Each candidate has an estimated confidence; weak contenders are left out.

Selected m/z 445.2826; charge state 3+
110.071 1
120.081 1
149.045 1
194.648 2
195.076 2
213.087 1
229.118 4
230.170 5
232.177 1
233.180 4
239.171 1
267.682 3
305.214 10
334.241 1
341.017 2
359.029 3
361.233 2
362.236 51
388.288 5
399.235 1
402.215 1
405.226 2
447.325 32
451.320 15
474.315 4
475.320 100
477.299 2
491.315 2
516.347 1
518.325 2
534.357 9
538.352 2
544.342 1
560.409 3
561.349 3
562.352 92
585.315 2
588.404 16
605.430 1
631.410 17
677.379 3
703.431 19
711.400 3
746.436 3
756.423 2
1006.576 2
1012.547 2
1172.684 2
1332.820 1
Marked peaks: 451.320 [y(1) +K[TMTpro]] | 534.357 [y(2) +T[Dehydrated]] | 267.682 [y(2)²⁺] | 631.410 [y(3) +P] | 746.436 [y(4) +D] | 362.236 [b(1) +[TMTpro]-G] | 475.320 [b(2) +I] | 588.404 [b(3) +I] | 703.431 [b(4) +D] | 516.347 [y(2)-H2O] | 334.241 [a(1)] | 447.325 [a(2)] | 560.409 [a(3)] | 213.087 [int(DP)] | 229.118 [int(ID)] | 305.214 [cleaved tag]
Interpretation: [TMTpro]-GIIDPT[Dehydrated]K[TMTpro]
Estimated probability: 90%
Lower-ranked matches: none in contention
PTMs: a TMTpro tag on the N-terminus, dehydration on T6 and a TMTpro tag on K7
Molecular formula: C49[13C]14H106N10[15N]4O16
Explained intensity: 64%
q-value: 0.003

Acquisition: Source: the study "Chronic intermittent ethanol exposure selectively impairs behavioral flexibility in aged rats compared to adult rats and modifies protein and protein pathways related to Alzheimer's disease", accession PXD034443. The analysed material came from Rattus norvegicus. Recorded for this sample: material: hippocampus; time: aged (70 weeks old at start); tmt mix: ethanol gavage and water gavage rats; fraction: 8. Protease for the digest: trypsin. Instrument: Q Exactive HF.